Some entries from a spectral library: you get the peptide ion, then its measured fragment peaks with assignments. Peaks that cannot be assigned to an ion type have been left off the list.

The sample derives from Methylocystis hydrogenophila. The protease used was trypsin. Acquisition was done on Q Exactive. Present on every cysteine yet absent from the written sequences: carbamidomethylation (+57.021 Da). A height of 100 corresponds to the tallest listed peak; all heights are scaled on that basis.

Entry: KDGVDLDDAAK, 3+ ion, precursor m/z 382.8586
<pre>
84.081  45 K-NH3 immonium
86.097  100 L/I immonium
88.040  34 D immonium
101.108  3 a1
129.102  40 y1-H2O
130.086  13 y1-NH3
147.113  32 y1
159.076  6 internal DA-CO
187.071  7 internal DA
200.139  5 y2-H2O
201.123  16 y2-NH3
218.150  21 y2
226.119  7 b2-H2O
229.118  6 internal DL
231.061  6 internal DD
244.129  14 b2
272.123  4 internal DGV
284.124  3 b3-NH3
289.187  21 y3
301.151  6 b3
302.098  13 internal DDA
372.225  4 a4
373.135  3 internal DDAA
387.152  4 internal DGVD
400.219  16 b4
404.214  27 y4
497.234  4 b5-H2O
501.231  5 y5-H2O
515.246  48 b5
519.241  41 y5
628.328  5 b6
632.324  7 y6
</pre>
ID confidence: secure

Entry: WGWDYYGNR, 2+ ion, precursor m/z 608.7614
<pre>
136.076  6 Y immonium
159.092  100 W immonium
175.119  12 y1
216.113  2 a2
244.108  13 b2
289.160  2 y2
302.114  2 internal WD
329.156  3 y3-NH3
346.183  16 y3
359.134  1 internal GWD
385.165  11 y6-H2O++
430.184  1 b3
478.699  3 y7-NH3++
492.217  3 y4-NH3
509.246  23 y4
545.216  2 b4
600.250  1 parent-NH3++
672.309  37 y5
769.333  1 y6-H2O
787.335  39 y6
973.416  17 y7
1013.415  3 y8-NH3
1030.437  35 y8
</pre>
ID confidence: secure

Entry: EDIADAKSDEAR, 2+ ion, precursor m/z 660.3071
<pre>
112.087  5 R-NH3 immonium
158.093  5 y1-NH3
175.119  36 y1
227.067  18 b2-H2O
245.077  95 b2
246.156  59 y2
258.108  5 internal ADA
300.156  15 internal DIA
330.166  5 a3
340.151  20 b3-H2O
358.161  41 b3
375.199  27 y3
388.698  25 y7++
446.212  27 y8++
481.732  65 y9++
490.227  15 y4
526.215  7 b5-H2O
538.273  93 y10++
544.226  6 b5
577.258  74 y5
595.783  9 y11++
651.301  100 parent-H2O++
705.353  41 y6
776.389  64 y7
891.416  88 y8
945.422  17 b9
962.454  75 y9
</pre>
ID confidence: secure

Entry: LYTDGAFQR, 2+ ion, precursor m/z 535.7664
<pre>
74.061  4 T immonium
84.045  6 Q-NH3 immonium
86.097  88 L/I immonium
101.072  5 Q immonium
120.081  8 F immonium
129.066  3 internal GA
136.076  100 Y immonium
158.092  4 y1-NH3
175.119  24 y1
237.123  4 internal YT-CO
249.160  83 a2
265.118  5 internal YT
277.154  23 b2
303.177  3 y2
388.688  3 y7-H2O++
450.246  9 y3
470.219  10 y8-H2O++
521.284  4 y4
578.304  42 y5
693.331  24 y6
750.351  3 b7-H2O
776.373  4 y7-H2O
794.378  90 y7
939.433  5 y8-H2O
957.441  15 y8
</pre>
ID confidence: secure